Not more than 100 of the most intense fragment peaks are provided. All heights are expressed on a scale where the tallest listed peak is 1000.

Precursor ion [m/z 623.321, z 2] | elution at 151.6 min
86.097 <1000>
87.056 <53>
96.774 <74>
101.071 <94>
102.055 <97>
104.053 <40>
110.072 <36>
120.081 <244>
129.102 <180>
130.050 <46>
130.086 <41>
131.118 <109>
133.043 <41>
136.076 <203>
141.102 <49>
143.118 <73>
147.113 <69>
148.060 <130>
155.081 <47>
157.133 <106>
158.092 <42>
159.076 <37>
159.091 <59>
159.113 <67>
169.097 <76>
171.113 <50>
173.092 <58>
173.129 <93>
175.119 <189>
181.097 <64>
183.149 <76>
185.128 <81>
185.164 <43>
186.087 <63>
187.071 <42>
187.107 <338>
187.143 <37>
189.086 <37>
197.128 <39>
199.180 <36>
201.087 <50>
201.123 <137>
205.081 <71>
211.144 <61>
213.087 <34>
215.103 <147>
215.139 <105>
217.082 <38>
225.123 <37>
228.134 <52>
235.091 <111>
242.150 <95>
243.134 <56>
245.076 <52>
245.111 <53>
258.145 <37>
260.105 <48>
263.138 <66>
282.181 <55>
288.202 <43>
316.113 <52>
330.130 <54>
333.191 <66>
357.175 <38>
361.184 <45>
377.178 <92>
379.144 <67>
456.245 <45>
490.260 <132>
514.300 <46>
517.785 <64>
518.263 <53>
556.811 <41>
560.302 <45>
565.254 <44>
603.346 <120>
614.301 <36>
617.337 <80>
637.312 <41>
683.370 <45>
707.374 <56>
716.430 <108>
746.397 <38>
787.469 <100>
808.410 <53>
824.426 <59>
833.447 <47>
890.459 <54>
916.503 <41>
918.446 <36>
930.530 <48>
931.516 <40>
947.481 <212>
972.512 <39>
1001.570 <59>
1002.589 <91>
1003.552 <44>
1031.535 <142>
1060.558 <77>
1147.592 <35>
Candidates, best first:
#1 DVDEALLLSDR (confidence 99%)
Mods: none
Chemical formula: C52H88N14O21
Calculated monoisotopic mass: 1244.6248 Da
Bonds covered: 8 of 10
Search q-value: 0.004
Cleavage: one end was not made by the enzyme
Marked peaks:
- imm. L/I, 86.097
- imm. E, 102.055
- y1-NH3+, 158.092
- y1+, 175.119
- a2+, 187.107
- b2+, 215.103
- internal-DEA, 316.113
- b3+, 330.130
- y3+, 377.178
- y4+, 490.260
- y5+, 603.346
- y6+, 716.430
- y7+, 787.469
- y8+, 916.503
- y9+, 1031.535

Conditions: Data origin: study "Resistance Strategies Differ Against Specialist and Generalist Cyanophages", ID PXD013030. Proteins were subjected to digestion with trypsin. Acquisition details: instrument Q Exactive, fragmentation HCD.